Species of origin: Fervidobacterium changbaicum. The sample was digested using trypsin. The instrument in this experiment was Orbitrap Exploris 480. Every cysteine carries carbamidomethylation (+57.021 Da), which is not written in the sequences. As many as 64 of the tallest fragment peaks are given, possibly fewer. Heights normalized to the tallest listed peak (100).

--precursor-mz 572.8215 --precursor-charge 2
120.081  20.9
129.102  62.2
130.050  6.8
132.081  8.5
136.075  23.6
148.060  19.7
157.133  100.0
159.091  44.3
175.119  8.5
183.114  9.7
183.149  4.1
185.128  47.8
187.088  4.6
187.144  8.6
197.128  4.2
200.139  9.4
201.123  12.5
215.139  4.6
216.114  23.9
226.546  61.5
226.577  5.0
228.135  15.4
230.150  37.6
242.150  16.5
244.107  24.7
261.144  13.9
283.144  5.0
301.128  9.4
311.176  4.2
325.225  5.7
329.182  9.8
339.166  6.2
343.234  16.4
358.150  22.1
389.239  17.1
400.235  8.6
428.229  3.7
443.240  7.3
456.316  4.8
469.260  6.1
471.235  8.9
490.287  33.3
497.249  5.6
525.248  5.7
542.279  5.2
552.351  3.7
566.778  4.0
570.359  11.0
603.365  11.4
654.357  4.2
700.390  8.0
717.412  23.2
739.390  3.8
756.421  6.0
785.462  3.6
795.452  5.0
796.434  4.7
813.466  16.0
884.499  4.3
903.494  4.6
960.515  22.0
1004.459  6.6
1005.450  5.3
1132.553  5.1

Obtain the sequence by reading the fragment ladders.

For precursor m/z 572.8215 and charge 2+: neutral mass 1143.628 Da.

y series from the C-terminal end, starting value H2O + H+ (19.018):
y1 148.060: +129.042 = E
y2 261.144: +113.084 = L/I
y3 389.239: +128.095 = K
y4 490.287: +101.048 = T
y5 603.365: +113.078 = L/I
y6 717.412: +114.047 = N
y7 903.494: +186.082 = W
y8 960.515: +57.021 = G
Last y ion to MH+: 184.12 = possibly A + L/I

b ladder (N-terminus first), start = proton (1.007):
b2 185.128: +184.121 = possibly A + L/I
b3 242.150: +57.022 = G
b4 428.229: +186.079 = W
b ion 884.499: +456.270 = an unassigned stretch
Difference between MH+ less water and the last b ion: 242.13 = possibly E + L/I, or K + N

Putting the steps together: [gap 184.121]GWNLTKLE. This is not a full sequence. Read L as L or I.

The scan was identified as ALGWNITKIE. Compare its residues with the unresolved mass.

- AL: calculated 184.121, observed 184.121
Total: 1143.629 Da calculated, 1143.628 Da from the precursor.

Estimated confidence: secure
Fragment assignments:
130.050  y1-H2O
148.060  y1
157.133  a2
159.091  imm(W)
185.128  b2
187.144  int(IT-CO)
197.128  int(IT-H2O)
200.139  int(NI-CO)
215.139  int(IT)
216.114  int(GW-CO)
228.135  int(NI)
230.150  int(TK)
242.150  b3
244.107  int(GW)
261.144  y2
301.128  int(WN)
325.225  int(ITK-H2O)
329.182  int(NIT)
343.234  int(ITK)
358.150  int(GWN)
389.239  y3
400.235  a4
428.229  b4
443.240  y7-H2O++
456.316  int(ITKI)
471.235  int(LGWN)
490.287  y4
525.248  b5-NH3
603.365  y5
700.390  y6-NH3
717.412  y6
884.499  b8
903.494  y7
960.515  y8